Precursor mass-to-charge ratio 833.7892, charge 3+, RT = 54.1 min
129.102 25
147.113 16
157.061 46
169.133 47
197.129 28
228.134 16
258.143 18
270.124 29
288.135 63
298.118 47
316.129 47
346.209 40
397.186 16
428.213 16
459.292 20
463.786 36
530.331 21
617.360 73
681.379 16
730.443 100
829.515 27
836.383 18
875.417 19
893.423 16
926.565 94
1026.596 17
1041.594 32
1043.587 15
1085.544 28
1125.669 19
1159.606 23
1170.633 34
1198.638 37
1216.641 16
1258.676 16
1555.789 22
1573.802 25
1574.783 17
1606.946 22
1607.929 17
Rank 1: EWVNLNHPILLEDPVLSAIAQK
Estimated probability: 99%
Chemical formula: C115H183N29O33; Theoretical neutral mass: 2498.3533 Da; Mass error: -3.0 ppm; From protein: NADP-dependent oxidoreductase domain-containing protein (LOC538060, A0ABI0NIP5); Measured neutral mass: 2498.346 Da; Order not fixed by the main ion series: E1-W2, V3-H7, P8-L10, A20-Q21
Explained peaks: 129.102 y(1)-H2O; 147.113 y(1); 169.133 int PV-CO; 197.129 int PV; 228.134 int NL; 258.143 y(2)-NH3; 288.135 a(2); 298.118 b(2)-H2O; 316.129 b(2); 346.209 y(3); 397.186 b(3)-H2O; 459.292 y(4); 463.786 y(9)++; 530.331 y(5); 617.360 y(6); 681.379 int PILLED; 730.443 y(7); 829.515 y(8); 875.417 b(7)-H2O; 893.423 b(7); 926.565 y(9); 1041.594 y(10); 1085.544 b(9)-H2O; 1170.633 y(11); 1198.638 b(10)-H2O; 1216.641 b(10); 1555.789 b(13)-H2O; 1573.802 b(13); 1606.946 y(15)

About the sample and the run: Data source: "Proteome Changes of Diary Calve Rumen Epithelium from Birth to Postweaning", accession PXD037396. Species: Bos taurus. Rumen epithelium ground in liquid nitrogen, lysed in urea buffer, reduced, alkylated, acetone precipitated, trypsin digested and C18 desalted. Label-free nanoLC-MS/MS on a C18 column with a Q Exactive HF, data-dependent top-40 HCD. Sample details: strain: Holstein; material: rumen epithelium. The digesting enzyme was trypsin. Tandem mass spectra were obtained on Q Exactive HF by means of HCD fragmentation.